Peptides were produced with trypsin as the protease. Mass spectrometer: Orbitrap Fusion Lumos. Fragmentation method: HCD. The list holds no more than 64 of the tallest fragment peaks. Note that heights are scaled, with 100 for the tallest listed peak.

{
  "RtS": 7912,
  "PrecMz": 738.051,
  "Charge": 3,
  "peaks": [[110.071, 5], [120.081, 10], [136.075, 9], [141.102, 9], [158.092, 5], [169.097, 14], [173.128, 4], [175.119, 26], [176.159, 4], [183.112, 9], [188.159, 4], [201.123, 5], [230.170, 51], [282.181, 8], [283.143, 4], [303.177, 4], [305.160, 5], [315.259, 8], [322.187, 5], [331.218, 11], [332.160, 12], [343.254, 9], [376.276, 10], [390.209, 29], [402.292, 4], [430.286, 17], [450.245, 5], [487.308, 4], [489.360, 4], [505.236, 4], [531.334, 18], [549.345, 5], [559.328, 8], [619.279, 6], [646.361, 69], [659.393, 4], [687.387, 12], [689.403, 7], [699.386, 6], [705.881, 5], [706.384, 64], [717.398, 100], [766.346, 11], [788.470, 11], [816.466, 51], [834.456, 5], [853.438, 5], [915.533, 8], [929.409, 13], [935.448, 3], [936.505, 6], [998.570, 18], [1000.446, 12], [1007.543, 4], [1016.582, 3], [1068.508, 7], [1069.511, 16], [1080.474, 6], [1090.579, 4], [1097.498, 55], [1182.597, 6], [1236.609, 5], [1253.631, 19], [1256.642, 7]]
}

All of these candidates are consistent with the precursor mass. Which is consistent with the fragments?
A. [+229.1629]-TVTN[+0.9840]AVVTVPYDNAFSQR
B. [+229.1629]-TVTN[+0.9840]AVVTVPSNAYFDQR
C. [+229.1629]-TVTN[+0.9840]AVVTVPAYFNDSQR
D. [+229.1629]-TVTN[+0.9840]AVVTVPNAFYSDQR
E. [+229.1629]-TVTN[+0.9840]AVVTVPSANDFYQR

The answer is C.

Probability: 99%
Peak assignments:
175.119	y1
303.177	y2
390.209	y3
505.236	y4
619.279	y5
766.346	y6
929.409	y7
1000.446	y8
1097.498	y9
331.218	b1
430.286	b2
531.334	b3
646.361	b4
717.398	b5
816.466	b6
915.533	b7
1016.582	b8
158.092	y1-NH3
1080.474	y9-NH3
699.386	b5-H2O
998.570	b8-H2O
402.292	a2
689.403	a5
788.470	a6
141.102	int(PA-CO)
169.097	int(PA)
173.128	int(VT-CO)
183.112	int(VT-H2O)
201.123	int(VT)
332.160	int(PAY)
120.081	imm. F
136.075	imm. Y
230.170	intact tag